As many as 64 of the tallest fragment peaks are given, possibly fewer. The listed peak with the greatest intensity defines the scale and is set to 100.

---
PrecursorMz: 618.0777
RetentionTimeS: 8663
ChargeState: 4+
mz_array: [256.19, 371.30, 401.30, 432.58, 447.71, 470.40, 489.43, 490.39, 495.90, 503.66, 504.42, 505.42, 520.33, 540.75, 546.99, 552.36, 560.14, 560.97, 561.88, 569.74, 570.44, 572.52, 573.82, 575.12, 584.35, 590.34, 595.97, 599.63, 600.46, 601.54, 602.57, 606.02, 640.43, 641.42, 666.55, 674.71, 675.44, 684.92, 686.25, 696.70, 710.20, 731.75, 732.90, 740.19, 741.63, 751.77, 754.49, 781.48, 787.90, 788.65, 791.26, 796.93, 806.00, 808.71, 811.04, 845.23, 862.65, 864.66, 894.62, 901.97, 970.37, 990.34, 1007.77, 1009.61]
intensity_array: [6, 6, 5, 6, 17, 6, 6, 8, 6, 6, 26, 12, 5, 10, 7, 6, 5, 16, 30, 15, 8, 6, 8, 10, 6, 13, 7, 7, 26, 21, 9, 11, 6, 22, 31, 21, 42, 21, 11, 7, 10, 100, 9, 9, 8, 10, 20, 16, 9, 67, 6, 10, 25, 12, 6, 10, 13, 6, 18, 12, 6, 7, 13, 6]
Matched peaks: 256.19 is y2, 371.30 is y3, 504.42 is b9^2, 520.33 is b5, 560.97 is b10^2, 561.88 is y10^2, 674.71 is b12^2, 675.44 is y12^2, 781.48 is b7, 788.65 is y14^2 or b14^2, 845.23 is y15^2, 894.62 is y8 or b8, 1007.77 is b9, 1009.61 is y9
Suggested sequence: AHPDVFNILLQVLDDGHLTDTK(+8.01), 0.99
Calculated monoisotopic mass: 2468.2791 Da
Mass error: +1.1 ppm
Matched intensity: 31%
Cleavages seen: 8 of 21
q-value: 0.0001
Neutral mass: 2468.282 Da
Residues the ladder does not order: A1-V5, F6-N7, Q11-V12, D14-T19, T21-K22

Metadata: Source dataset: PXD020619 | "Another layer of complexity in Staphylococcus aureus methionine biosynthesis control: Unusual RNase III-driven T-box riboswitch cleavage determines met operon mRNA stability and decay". Species: Staphylococcus aureus subsp. aureus str. Newman. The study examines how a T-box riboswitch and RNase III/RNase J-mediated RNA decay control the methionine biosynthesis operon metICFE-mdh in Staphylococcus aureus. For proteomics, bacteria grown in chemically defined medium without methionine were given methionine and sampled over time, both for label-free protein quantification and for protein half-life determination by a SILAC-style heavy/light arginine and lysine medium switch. Proteins were proteolysed with trypsin. The fragmentation method was CID. Expect fragment mass errors of up to 0.5 m/z.